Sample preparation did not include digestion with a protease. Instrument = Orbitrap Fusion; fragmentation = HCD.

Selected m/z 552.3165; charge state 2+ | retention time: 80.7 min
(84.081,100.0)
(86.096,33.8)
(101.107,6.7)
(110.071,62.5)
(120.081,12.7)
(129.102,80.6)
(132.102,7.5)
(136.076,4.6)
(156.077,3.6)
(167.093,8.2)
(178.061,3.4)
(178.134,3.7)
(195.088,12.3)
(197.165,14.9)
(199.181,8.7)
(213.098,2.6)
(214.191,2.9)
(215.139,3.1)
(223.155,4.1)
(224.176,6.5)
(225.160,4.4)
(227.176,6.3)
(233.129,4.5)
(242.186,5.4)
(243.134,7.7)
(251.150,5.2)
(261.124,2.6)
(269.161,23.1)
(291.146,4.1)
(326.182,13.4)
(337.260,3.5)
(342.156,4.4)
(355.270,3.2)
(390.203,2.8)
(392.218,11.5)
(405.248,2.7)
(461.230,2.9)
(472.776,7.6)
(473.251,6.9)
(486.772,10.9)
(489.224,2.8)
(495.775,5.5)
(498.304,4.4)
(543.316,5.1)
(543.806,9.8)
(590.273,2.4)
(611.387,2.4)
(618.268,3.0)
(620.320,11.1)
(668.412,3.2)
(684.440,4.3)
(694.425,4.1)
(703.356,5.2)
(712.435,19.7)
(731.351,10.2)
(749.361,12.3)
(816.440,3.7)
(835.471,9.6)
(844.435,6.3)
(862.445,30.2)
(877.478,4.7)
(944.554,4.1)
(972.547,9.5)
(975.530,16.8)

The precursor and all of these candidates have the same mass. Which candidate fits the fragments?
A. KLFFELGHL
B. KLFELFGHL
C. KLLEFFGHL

Option C: KLLEFFGHL.

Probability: 0.99
Peak annotations:
| m/z | ion |
|---|---|
| 84.08 | immonium K-NH3 |
| 86.10 | immonium L/I |
| 101.11 | a1 |
| 110.07 | immonium H |
| 120.08 | immonium F |
| 132.10 | y1 |
| 167.09 | int. GH-CO |
| 195.09 | int. GH |
| 214.19 | a2 |
| 215.14 | int. LE-CO |
| 224.18 | b2-H2O |
| 225.16 | b2-NH3 |
| 242.19 | b2 |
| 243.13 | int. LE |
| 251.15 | y2-H2O |
| 269.16 | y2 |
| 326.18 | y3 |
| 337.26 | b3-H2O |
| 342.16 | int. FGH |
| 355.27 | b3 |
| 390.20 | int. LEF |
| 473.25 | y4 |
| 486.77 | b8++ |
| 489.22 | int. FFGH |
| 543.32 | parent-H2O++ |
| 543.81 | parent-NH3++ |
| 620.32 | y5 |
| 731.35 | y6-H2O |
| 749.36 | y6 |
| 835.47 | b7 |
| 844.44 | y7-H2O |
| 862.45 | y7 |
| 975.53 | y8 |
Likely interfering peptide: LLDRITPYL/2 at m/z 552.33, with b2 227.18, y3 392.22, b4 498.30, b5 611.39, b6 712.44, y7 877.48, b8 972.55